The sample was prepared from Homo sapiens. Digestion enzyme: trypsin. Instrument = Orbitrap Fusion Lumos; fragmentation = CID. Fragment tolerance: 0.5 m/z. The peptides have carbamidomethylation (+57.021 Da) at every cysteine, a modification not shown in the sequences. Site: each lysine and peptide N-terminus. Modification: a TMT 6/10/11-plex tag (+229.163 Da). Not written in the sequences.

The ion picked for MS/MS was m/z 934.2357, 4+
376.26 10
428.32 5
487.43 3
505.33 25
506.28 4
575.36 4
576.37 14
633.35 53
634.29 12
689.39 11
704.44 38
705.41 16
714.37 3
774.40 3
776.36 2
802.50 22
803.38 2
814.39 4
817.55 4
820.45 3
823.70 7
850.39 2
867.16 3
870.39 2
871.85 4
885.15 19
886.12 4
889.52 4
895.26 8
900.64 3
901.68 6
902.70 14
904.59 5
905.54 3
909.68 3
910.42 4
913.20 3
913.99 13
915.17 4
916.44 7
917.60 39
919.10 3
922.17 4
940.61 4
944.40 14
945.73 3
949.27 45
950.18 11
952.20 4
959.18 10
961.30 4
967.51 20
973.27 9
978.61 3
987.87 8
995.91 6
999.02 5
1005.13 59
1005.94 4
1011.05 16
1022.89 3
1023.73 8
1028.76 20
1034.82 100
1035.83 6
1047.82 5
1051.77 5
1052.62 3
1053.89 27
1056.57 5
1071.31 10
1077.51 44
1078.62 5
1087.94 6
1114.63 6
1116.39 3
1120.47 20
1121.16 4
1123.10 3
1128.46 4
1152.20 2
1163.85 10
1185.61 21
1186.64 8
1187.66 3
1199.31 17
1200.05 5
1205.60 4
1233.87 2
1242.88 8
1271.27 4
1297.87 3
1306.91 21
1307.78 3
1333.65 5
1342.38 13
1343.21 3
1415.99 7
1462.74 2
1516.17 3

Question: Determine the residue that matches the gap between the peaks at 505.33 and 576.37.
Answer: Measured gap 71.04 versus residue mass 71.04: a match to alanine (A).

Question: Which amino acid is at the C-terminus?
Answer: K, lysine.

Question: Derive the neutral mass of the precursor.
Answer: That works out to 3732.914 Da: (m/z − 1.00728) × 4.

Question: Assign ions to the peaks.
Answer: 376.26 is y1; 505.33 is y2; 506.28 is y2 iso1; 576.37 is y3; 633.35 is y4; 634.29 is y4 iso1; 704.44 is y5; 705.41 is y5 iso1; 814.39 is b5; 817.55 is y6; 885.15 is b11^2; 904.59 is y7; 905.54 is y7 iso1; 949.27 is b12^2; 1056.57 is b7; 1071.31 is b14^2; 1163.85 is b16^2; 1185.61 is b8; 1186.64 is b8 iso1; 1199.31 is b17^2; 1271.27 is b19^2; 1306.91 is b20^2; 1342.38 is b21^2

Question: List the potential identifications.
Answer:
  EVELNELEPEKQPM(+15.99)NAASGAAM(+15.99)SLAGAEK (confidence 99%)